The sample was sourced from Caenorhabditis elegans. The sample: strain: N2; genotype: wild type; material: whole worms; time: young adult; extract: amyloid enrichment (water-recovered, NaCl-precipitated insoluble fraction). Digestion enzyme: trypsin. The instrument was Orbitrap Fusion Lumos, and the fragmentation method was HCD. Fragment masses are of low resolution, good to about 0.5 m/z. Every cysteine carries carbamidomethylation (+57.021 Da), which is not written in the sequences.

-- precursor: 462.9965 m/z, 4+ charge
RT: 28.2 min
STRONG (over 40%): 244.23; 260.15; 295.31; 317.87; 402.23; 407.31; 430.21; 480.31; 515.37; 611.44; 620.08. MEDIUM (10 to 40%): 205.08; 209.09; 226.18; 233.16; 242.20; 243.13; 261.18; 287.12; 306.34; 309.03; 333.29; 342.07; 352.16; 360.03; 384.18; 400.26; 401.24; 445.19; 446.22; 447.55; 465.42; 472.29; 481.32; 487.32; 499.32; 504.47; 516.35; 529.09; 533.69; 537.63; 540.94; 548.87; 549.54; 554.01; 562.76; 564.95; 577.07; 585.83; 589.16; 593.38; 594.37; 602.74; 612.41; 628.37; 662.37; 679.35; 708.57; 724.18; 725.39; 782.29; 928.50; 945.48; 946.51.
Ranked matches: {"SAKDLFNKGYNFGFLK": "99%"}
PTMs: none
Formula: C88H129N21O23
Calculated mass: 1847.9570 Da
Precursor mass error: -0.1 ppm
Intensity explained: 38%
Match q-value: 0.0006
Source protein: Probable voltage-dependent anion-selective channel (vdac-1, Q21752)
Taxon: Caenorhabditis elegans
Stretches of unproven order: S1-K3, G9-Y10, F12-G13, L15-K16
Annotated peaks: [(242.20, "y2-H2O"), (260.15, "y2"), (287.12, "b3"), (306.34, "y5^2+"), (384.18, "b4-H2O"), (402.23, "b4"), (407.31, "y3"), (472.29, "b9-H2O^2+"), (487.32, "a5"), (515.37, "b5"), (516.35, "b5 iso1"), (537.63, "y9^2+"), (554.01, "b10-H2O^2+"), (593.38, "y5-H2O"), (611.44, "y5"), (612.41, "y5 iso1"), (620.08, "b11^2+"), (662.37, "b6"), (725.39, "y6"), (782.29, "y13^2+"), (945.48, "y8")]